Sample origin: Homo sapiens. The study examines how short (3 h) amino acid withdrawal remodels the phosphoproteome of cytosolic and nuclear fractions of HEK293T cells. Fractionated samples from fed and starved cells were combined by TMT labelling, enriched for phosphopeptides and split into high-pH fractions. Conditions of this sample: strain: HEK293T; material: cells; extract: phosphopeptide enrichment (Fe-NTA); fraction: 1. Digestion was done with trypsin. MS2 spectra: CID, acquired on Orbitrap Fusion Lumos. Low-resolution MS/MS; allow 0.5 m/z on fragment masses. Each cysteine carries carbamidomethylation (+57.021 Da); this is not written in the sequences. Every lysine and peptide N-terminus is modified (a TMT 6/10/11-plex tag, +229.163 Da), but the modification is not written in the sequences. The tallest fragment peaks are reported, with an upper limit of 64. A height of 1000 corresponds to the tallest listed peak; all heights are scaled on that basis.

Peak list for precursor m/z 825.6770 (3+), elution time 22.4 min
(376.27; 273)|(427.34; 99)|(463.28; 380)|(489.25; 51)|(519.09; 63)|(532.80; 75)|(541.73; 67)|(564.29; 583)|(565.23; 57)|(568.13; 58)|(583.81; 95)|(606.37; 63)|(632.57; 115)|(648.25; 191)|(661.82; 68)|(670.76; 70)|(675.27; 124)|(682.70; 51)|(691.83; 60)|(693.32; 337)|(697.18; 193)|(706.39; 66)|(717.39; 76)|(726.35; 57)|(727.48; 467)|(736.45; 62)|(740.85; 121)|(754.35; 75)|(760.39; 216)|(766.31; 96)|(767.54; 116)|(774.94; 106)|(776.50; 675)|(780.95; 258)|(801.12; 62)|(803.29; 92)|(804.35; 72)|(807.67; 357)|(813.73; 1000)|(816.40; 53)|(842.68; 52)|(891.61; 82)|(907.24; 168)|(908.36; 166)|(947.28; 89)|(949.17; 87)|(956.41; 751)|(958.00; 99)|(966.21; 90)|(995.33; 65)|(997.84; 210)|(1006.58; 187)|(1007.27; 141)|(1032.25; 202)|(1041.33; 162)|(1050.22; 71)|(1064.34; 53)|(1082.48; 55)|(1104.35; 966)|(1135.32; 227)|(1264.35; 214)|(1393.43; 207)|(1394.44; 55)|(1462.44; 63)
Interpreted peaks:
376.27 y1
463.28 y2
541.73 y8++
564.29 y3
565.23 y3 isotope
568.13 b8++
583.81 b9-H3PO4++
606.37 y9++
632.57 b9++
648.25 b10-H3PO4++
661.82 y10-H2O++
670.76 y10++
675.27 y4-H2O
691.83 b11-H3PO4++
693.32 y4
697.18 b10++
706.39 y11++
740.85 b11++
776.50 y13-H3PO4++
803.29 y5-H2O
816.40 y13-H2O++
842.68 b14-H3PO4++
891.61 b14++
907.24 b15-H3PO4++
947.28 b15-H2O++
956.41 b15++
958.00 b16-H3PO4++
995.33 y7
997.84 b16-H2O++
1007.27 b16++
1041.33 b17-H2O++
1050.22 b17++
1064.34 b7
1082.48 y8
1135.32 b8
1264.35 b9
1393.43 b10
1394.44 b10 isotope
1462.44 b11-H2O
ID: DGQT[Phospho]DS[Phospho]AAEESSSQETSK
Conf.: 99%
Mods: phosphorylation on T4 and phosphorylation on S6
Molecular formula: C86[13C]8H155N23[15N]2O48P2
Precursor mass error: -2.0 ppm
Share of listed intensity explained: 56%
Bond coverage: 9 of 17
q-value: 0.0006